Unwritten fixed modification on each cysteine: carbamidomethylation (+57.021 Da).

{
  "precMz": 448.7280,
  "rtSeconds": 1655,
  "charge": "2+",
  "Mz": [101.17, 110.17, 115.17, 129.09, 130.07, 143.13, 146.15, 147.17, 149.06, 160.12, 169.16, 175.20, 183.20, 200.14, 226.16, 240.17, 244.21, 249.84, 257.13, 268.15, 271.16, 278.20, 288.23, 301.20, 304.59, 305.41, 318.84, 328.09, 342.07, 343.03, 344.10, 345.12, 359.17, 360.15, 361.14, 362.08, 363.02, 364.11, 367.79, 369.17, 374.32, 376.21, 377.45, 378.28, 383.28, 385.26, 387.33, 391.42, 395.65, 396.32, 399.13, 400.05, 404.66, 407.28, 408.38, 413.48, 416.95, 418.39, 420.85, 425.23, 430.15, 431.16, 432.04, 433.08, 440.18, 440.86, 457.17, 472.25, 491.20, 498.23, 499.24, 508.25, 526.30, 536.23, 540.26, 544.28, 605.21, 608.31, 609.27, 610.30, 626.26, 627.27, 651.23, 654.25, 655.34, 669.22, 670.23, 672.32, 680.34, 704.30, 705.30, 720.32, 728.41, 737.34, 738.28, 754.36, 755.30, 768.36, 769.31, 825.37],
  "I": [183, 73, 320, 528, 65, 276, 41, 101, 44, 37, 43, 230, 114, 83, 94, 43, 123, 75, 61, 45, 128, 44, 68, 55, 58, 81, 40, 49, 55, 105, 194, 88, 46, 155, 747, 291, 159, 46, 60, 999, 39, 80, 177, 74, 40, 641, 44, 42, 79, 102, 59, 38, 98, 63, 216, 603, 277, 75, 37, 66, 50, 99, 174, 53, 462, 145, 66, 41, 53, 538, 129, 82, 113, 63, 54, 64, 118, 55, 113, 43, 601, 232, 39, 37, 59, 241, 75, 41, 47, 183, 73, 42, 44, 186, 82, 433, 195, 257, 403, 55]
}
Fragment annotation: y2 at 361.14; y6 2+ at 413.48; y4 at 626.26; y3 at 498.23; precursor-H2O 2+ at 440.18; y5 at 754.36; a2 at 115.17; b2 at 143.13; y4 13C at 627.27; y1 at 175.20; y5 13C at 755.30; y5-NH3 at 737.34; b6-H2O at 704.30; y3 13C at 499.24; b3 at 271.16; y4-NH3 at 609.27; y5-NH3 13C at 738.28; a5 at 508.25; imm H at 110.17; b5 at 536.23; b4 at 399.13; y6 at 825.37; y4-H2O at 608.31; y4-NH3 13C at 610.30
Putative IDs:
* AAQQHWR, probability 0.99
Formula: C39H57N15O10
Theoretical neutral mass: 895.4413 Da
Precursor mass error: +0.2 ppm
Intensity explained: 40%
Backbone bonds with an ion: 6 of 6
Protein's organism: Mus musculus
Measured neutral mass: 895.441 Da
Order not fixed by the main ion series: none

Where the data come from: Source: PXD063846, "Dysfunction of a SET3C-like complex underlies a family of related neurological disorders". Sample from Mus musculus. Protease for the digest: trypsin. The fragments were produced by HCD. Fragment masses are of low resolution, good to about 0.5 m/z.